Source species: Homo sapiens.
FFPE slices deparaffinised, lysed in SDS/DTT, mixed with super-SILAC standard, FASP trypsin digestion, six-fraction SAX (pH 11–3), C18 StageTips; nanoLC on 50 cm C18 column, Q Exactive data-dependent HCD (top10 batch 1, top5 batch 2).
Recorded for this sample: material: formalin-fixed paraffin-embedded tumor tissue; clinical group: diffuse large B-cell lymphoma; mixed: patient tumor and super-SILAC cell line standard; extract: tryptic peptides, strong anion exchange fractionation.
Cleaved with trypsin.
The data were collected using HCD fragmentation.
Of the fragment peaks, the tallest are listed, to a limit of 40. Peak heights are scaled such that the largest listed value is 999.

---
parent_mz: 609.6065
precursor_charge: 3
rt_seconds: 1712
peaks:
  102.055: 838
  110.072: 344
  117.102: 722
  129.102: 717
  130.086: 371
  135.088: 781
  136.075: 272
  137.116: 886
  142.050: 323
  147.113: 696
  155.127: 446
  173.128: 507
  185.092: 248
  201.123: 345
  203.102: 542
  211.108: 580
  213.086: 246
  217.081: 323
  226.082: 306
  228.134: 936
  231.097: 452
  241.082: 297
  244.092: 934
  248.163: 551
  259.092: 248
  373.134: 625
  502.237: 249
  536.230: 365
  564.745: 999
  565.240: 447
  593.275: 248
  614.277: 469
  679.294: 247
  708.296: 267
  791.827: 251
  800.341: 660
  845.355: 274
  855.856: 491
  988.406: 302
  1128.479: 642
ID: VQNEEVGPEHDSQ[Deamidated]ETK, 0.99
Modifications: deamidation on Q13
Chemical formula: C74H115N21O33
Backbone bonds with an ion: 9 of 15
Source protein: CapZ-interacting protein (RCSD1, Q6JBY9)
Location: 322-337
Protein's organism: Homo sapiens
Ion assignments: 564.75 is y10^2, 228.13 is b2, 244.09 is internal NE, 102.06 is E immonium, 129.10 is y1-18, 147.11 is y1, 800.34 is y14^2, 1128.48 is y10, 373.13 is internal NEE, 211.11 is b2-17, 248.16 is y2, 203.10 is internal ET-28, 855.86 is y15-17^2, 614.28 is y11^2, 231.10 is internal ET, 130.09 is y1-17, 536.23 is y9^2, 110.07 is H immonium, 217.08 is internal SQ[Deamidated], 226.08 is internal NE-18, 241.08 is internal EE-18, 845.36 is y7, 708.30 is y6, 791.83 is y14-17^2, 593.28 is y5, 259.09 is internal EE, 213.09 is internal ET-18